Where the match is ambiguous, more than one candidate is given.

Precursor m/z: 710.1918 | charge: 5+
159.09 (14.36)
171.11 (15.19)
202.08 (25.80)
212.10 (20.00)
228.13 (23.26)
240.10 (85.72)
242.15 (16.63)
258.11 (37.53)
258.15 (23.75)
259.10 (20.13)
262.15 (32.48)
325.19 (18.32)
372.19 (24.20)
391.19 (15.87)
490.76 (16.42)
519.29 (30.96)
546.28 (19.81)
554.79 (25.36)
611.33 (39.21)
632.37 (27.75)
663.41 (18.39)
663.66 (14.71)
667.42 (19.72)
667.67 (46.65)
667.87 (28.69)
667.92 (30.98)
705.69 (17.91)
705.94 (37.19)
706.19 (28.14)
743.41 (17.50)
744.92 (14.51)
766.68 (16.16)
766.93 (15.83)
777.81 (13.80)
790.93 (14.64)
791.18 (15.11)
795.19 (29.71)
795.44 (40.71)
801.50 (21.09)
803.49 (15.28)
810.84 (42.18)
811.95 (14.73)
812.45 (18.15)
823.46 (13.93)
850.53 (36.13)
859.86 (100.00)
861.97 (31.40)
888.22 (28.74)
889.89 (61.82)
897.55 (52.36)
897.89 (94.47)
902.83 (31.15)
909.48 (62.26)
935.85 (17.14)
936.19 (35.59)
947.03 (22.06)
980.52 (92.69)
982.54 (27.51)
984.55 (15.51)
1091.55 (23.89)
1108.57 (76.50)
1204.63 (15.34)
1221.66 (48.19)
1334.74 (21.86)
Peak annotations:
262.15: y2+
391.19: y3+
519.29: y4+
632.37: y5+
795.44: y6+
909.48: y7+
980.52: y8+
490.76: y8++
1108.57: y9+
554.79: y9++
1221.66: y10+
611.33: y10++
1334.74: y11+
667.87: y11++
861.97: y15++
947.03: y17++
982.54: y18++
902.83: y25+++
935.85: y26+++
258.11: b2+
1091.55: y9-NH3+
546.28: y9-NH3++
1204.63: y10-NH3+
240.10: b2-H2O+
171.11: GL internal
202.08: NS internal
228.13: IN internal
242.15: QI internal
258.15: EK internal
259.10: NSG internal
372.19: NEK internal
936.19: y26+++ 13C
Proposed peptide: EQINSGLVSGKVNEKAGITSSLLLQANYIKESR
Estimated probability: 0.99
Modified residues: none
Mass error: +4.9 ppm
Precursor neutral mass: 3545.923 Da

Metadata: The biological material was derived from Drosophila melanogaster. Conditions of this sample: material: ovary; genotype: transgenic Zucchini-TurboID; treatment: bait: Zucchini-TurboID; extract: streptavidin-enriched biotinylated peptides. The proteins underwent trypsin digestion. Recorded with HCD fragmentation (instrument: Orbitrap Eclipse).